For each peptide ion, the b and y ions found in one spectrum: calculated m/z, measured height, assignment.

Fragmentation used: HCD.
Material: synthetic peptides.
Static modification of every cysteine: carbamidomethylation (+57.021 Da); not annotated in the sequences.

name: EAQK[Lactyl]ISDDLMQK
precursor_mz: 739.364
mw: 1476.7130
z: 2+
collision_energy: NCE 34
mzs: [147.113, 201.087, 275.171, 329.146, 406.212, 519.296, 529.262, 634.323, 639.324, 642.346, 749.350, 836.382, 949.466, 1149.582]
intensities: [0.295, 0.071, 0.241, 0.161, 0.332, 0.160, 0.215, 0.192, 0.084, 0.066, 0.188, 1.000, 0.847, 0.260]
annotation: ["y1", "b2", "y2", "b3", "y3", "y4", "b4", "y5", "y10^2", "b5", "y6", "y7", "y8", "y9"]

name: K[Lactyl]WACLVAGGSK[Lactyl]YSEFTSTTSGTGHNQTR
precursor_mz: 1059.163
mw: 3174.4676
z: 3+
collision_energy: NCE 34
mzs: [175.119, 387.203, 415.715, 458.240, 518.268, 957.450, 1058.497, 1223.068, 1246.577, 1347.625]
intensities: [1.000, 0.241, 0.241, 0.510, 0.372, 0.402, 0.417, 0.737, 0.385, 0.461]
annotation: ["y1", "b2", "b6^2", "b3", "y4", "y9", "y10", "y23^2", "y12", "y13"]

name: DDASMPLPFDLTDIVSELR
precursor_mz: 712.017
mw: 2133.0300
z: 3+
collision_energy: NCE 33
mzs: [175.119, 231.061, 288.203, 302.098, 302.177, 389.130, 417.246, 504.278, 603.346, 716.430, 831.457, 1045.589, 1160.616, 1307.684, 1404.737]
intensities: [0.801, 0.326, 0.243, 0.840, 1.000, 0.127, 0.217, 0.267, 0.464, 0.159, 0.303, 0.129, 0.210, 0.128, 0.110]
annotation: ["y1", "b2", "y2", "b3", "y5^2", "b4", "y3", "y4", "y5", "y6", "y7", "y9", "y10", "y11", "y12"]

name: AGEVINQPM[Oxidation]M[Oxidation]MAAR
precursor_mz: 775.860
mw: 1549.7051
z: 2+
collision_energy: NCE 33
mzs: [129.066, 175.119, 246.156, 258.108, 317.193, 357.177, 420.182, 448.234, 470.261, 584.304, 595.269, 712.362, 742.304, 839.357, 967.416, 1081.459, 1194.543]
intensities: [0.200, 0.178, 0.103, 1.000, 0.084, 0.529, 0.121, 0.084, 0.080, 0.038, 0.040, 0.169, 0.047, 0.871, 0.218, 0.451, 0.224]
annotation: ["b2", "y1", "y2", "b3", "y3", "b4", "y7^2", "y4", "b5", "b6", "y5", "b7", "y6", "y7", "y8", "y9", "y10"]

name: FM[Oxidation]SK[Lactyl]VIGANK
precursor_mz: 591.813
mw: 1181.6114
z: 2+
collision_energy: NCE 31
mzs: [147.113, 261.156, 295.111, 332.193, 382.143, 389.214, 426.220, 502.298, 518.279, 582.259, 601.367, 681.328, 794.412, 801.483, 888.515, 922.470, 1035.550]
intensities: [0.412, 0.390, 0.485, 0.101, 0.066, 0.734, 0.038, 0.557, 0.080, 0.106, 0.369, 0.076, 0.029, 0.210, 1.000, 0.034, 0.068]
annotation: ["y1", "y2", "b2", "y3", "b3", "y4", "b7^2", "y5", "y9^2", "b4", "y6", "b5", "b6", "y7", "y8", "b8", "y9"]

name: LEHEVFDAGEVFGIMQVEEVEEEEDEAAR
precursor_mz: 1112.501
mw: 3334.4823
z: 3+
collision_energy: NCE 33
mzs: [175.119, 246.156, 317.193, 380.193, 446.236, 509.235, 561.263, 564.254, 608.304, 613.788, 687.322, 690.305, 715.833, 755.372, 772.375, 819.348, 870.399, 941.436, 948.391, 998.458, 1077.433, 1127.500, 1176.501, 1226.569, 1305.544, 1373.637, 1430.659, 1434.587, 1533.655, 1543.743, 1661.714, 1674.783, 1792.754, 1901.910, 1962.860]
intensities: [0.257, 0.168, 0.246, 0.120, 0.496, 0.327, 0.314, 0.145, 0.395, 0.097, 0.036, 0.292, 0.144, 0.221, 0.033, 0.369, 0.233, 0.304, 0.543, 0.196, 1.000, 0.815, 0.599, 0.506, 0.517, 0.179, 0.382, 0.880, 0.414, 0.187, 0.150, 0.075, 0.145, 0.022, 0.032]
annotation: ["y1", "y2", "y3", "b3", "y4", "b4", "y5", "b10^2", "b5", "b11^2", "b12^2", "y6", "b13^2", "b6", "b14^2", "y7", "b7", "b8", "y8", "b9", "y9", "b10", "y10", "b11", "y11", "b12", "b13", "y12", "y13", "b14", "y14", "b15", "y15", "b17", "y17"]

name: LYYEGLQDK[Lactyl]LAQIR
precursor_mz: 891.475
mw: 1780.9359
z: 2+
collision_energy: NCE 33
mzs: [175.119, 277.155, 288.203, 416.262, 440.218, 458.267, 487.299, 522.296, 569.261, 600.383, 626.282, 739.366, 800.499, 804.419, 915.526, 982.452, 1043.584, 1156.668, 1213.690, 1342.733, 1505.796, 1668.859]
intensities: [0.251, 0.547, 0.168, 0.217, 0.096, 0.027, 0.424, 0.023, 0.027, 0.265, 0.043, 0.029, 0.464, 0.024, 0.570, 0.014, 0.844, 0.270, 1.000, 0.463, 0.427, 0.016]
annotation: ["y1", "b2", "y2", "y3", "b3", "y7^2", "y4", "y8^2", "b4", "y5", "b5", "b6", "y6", "b13^2", "y7", "b8", "y8", "y9", "y10", "y11", "y12", "y13"]

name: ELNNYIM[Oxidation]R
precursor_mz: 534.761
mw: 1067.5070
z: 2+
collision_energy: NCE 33
mzs: [175.119, 243.134, 322.154, 356.676, 357.177, 413.697, 435.238, 471.220, 598.302, 634.283, 712.345, 826.388, 939.472]
intensities: [0.637, 0.253, 0.952, 0.018, 0.066, 0.021, 1.000, 0.031, 0.741, 0.028, 0.561, 0.965, 0.061]
annotation: ["y1", "b2", "y2", "y5^2", "b3", "y6^2", "y3", "b4", "y4", "b5", "y5", "y6", "y7"]

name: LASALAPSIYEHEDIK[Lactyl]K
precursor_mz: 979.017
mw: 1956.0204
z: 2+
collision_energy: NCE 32
mzs: [147.113, 185.128, 272.160, 343.198, 347.229, 456.282, 460.313, 527.319, 567.277, 575.340, 623.819, 667.335, 691.851, 704.383, 715.862, 751.380, 807.922, 824.488, 841.441, 886.957, 922.475, 970.484, 1133.547, 1246.631, 1253.652, 1333.663, 1430.716, 1497.722, 1501.753, 1610.806, 1614.837, 1685.875, 1772.906, 1810.922]
intensities: [0.118, 0.252, 0.395, 0.517, 0.165, 0.285, 0.036, 0.115, 0.048, 0.035, 0.002, 0.010, 0.017, 0.109, 0.302, 0.108, 0.060, 0.004, 0.280, 0.013, 0.023, 0.097, 0.144, 0.067, 0.004, 0.124, 1.000, 0.010, 0.249, 0.009, 0.044, 0.022, 0.012, 0.003]
annotation: ["y1", "b2", "b3", "b4", "y2", "b5", "y3", "b6", "y8^2", "y4", "y9^2", "y10^2", "b13^2", "y5", "y11^2", "y12^2", "y13^2", "b9", "y6", "y15^2", "y16^2", "y7", "y8", "y9", "b12", "y10", "y11", "b14", "y12", "b15", "y13", "y14", "y15", "b16"]

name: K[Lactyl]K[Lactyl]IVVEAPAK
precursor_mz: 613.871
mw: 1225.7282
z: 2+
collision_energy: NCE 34
mzs: [147.113, 218.150, 315.203, 357.213, 386.240, 401.239, 514.324, 515.282, 613.392, 712.460, 713.419, 826.503, 841.503, 912.540, 1026.619]
intensities: [0.533, 0.786, 1.000, 0.079, 0.442, 0.760, 0.417, 0.223, 0.093, 0.080, 0.551, 0.947, 0.076, 0.061, 0.230]
annotation: ["y1", "y2", "y3", "y7^2", "y4", "b2", "b3", "y5", "b4", "b5", "y7", "y8", "b6", "b7", "y9"]

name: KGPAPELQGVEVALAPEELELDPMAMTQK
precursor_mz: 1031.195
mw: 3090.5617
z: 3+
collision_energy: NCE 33
mzs: [147.113, 275.171, 354.214, 376.219, 411.229, 439.740, 489.274, 507.260, 553.796, 578.297, 580.309, 603.330, 638.848, 693.393, 806.390, 816.386, 821.452, 878.473, 921.417, 977.541, 993.500, 1034.501, 1106.584, 1163.543, 1205.652, 1276.690, 1389.774, 1405.670, 1460.811, 1631.766]
intensities: [0.118, 0.067, 0.128, 0.299, 0.046, 0.087, 0.113, 0.154, 0.472, 0.149, 0.059, 0.361, 0.187, 0.062, 1.000, 0.095, 0.101, 0.207, 0.310, 0.218, 0.062, 0.196, 0.406, 0.187, 0.081, 0.257, 0.194, 0.120, 0.486, 0.371]
annotation: ["y1", "y2", "b4", "y3", "b8^2", "b9^2", "b10^2", "y4", "b11^2", "y5", "b6", "b12^2", "b13^2", "b7", "y7", "y14^2", "b8", "b9", "y8", "b10", "y18^2", "y9", "b11", "y10", "b12", "b13", "b14", "y12", "b15", "y14"]

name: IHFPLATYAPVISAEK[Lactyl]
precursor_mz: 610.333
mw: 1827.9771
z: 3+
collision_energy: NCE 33
mzs: [110.071, 251.150, 340.200, 390.724, 398.219, 408.229, 443.748, 495.271, 506.246, 507.774, 608.355, 619.330, 679.393, 718.398, 780.440, 815.451, 886.488, 943.504, 1014.541, 1049.551, 1150.599]
intensities: [0.031, 0.200, 0.017, 0.037, 0.469, 0.406, 0.010, 0.018, 0.143, 0.011, 0.101, 0.371, 0.158, 0.181, 0.266, 1.000, 0.189, 0.115, 0.044, 0.051, 0.015]
annotation: ["y1^2", "b2", "b6^2", "b7^2", "b3", "y7^2", "y8^2", "b4", "y4", "b9^2", "b5", "y5", "b6", "y6", "b7", "y7", "y8", "b8", "b9", "y9", "y10"]

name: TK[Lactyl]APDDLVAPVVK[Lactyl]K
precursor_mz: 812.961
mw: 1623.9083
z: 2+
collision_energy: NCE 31
mzs: [147.113, 302.171, 347.229, 373.208, 407.203, 446.297, 470.261, 540.782, 545.366, 626.861, 639.851, 642.419, 662.380, 713.456, 762.438, 912.467, 925.608, 983.504, 1040.635, 1155.662, 1179.626, 1252.715, 1323.752]
intensities: [0.090, 0.940, 0.160, 1.000, 0.050, 0.135, 0.007, 0.010, 0.007, 0.034, 0.024, 0.564, 0.041, 0.375, 0.004, 0.021, 0.078, 0.058, 0.049, 0.051, 0.005, 0.562, 0.252]
annotation: ["y1", "b2", "y2", "b3", "b7^2", "y3", "b4", "b10^2", "y4", "y11^2", "b12^2", "y5", "y12^2", "y6", "y13^2", "b8", "y8", "b9", "y9", "y10", "b11", "y11", "y12"]